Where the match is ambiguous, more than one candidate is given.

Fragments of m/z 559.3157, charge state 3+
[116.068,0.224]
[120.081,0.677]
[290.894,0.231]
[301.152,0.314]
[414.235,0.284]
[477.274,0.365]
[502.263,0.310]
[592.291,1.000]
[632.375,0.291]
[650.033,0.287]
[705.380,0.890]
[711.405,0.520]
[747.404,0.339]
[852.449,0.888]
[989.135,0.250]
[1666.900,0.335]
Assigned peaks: y5 477.274, y6 592.291, y7 705.380, y8 852.449, b3 301.152, b4 414.235, b7 711.405, Imm-F 120.081
Top hit: VSNIPSLIFLDATTGK [high, 90%]
Formula: C76H126N18O24 | Calculated monoisotopic mass: 1674.9192 Da | Share of listed intensity explained: 69% | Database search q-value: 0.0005 | Neutral mass: 1674.925 Da | Order not fixed by the main ion series: V1-N3, P5-L7, A12-K16

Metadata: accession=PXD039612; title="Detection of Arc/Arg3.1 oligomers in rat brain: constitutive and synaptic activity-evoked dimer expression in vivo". The sample was sourced from Rattus norvegicus. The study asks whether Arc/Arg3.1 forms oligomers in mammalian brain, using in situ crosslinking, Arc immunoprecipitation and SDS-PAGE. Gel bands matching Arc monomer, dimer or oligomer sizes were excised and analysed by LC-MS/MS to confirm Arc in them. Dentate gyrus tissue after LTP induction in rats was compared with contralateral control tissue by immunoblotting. Digestion enzyme: trypsin. Note that the data were acquired on Orbitrap Exploris 480 with HCD fragmentation.